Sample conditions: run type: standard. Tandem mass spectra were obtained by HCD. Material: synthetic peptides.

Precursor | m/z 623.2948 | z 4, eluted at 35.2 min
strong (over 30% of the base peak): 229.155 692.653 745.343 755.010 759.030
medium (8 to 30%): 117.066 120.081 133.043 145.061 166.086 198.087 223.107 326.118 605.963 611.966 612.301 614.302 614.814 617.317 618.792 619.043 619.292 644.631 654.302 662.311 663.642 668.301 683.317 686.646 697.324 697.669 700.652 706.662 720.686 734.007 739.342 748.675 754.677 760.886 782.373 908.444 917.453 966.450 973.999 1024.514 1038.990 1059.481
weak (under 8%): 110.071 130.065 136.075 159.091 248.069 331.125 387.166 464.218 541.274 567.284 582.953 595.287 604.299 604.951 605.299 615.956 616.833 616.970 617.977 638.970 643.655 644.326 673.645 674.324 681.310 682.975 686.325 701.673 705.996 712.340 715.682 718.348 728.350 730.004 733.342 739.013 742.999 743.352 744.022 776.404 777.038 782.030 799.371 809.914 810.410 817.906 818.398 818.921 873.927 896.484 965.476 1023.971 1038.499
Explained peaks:
229.155  y2 +PL
782.373  y13++
701.673  y18+++
720.686  y19+++ +G
759.030  y20+++ +D
145.061  b2 +GS
331.125  b4 +AD
799.371  b9
464.218  b10++ +Q
817.906  b16++
663.642  b19+++ +GHC[+57.0215]
692.653  b20+++ +S
754.677  b21+++ +W
668.301  y11-H2O++
198.087  b3-H2O
117.066  a2
618.792  p-H2O++++
619.043  p-NH3++++
110.071  imm. H
133.043  imm. C(cam)
159.091  imm. W
619.292  p-NH3++++ 13C
755.010  b21+++ 13C
Peptide matches: {"GSADGPRSAQPLRPEDGHC[+57.0215]SWPL": "fairly confident, 90%"}
Mods: carbamidomethylation on C19 | Chemical formula: C105H160N34O35S | Monoisotopic mass: 2489.1506 Da | Precursor error: -0.2 ppm | Precursor neutral mass: 2489.150 Da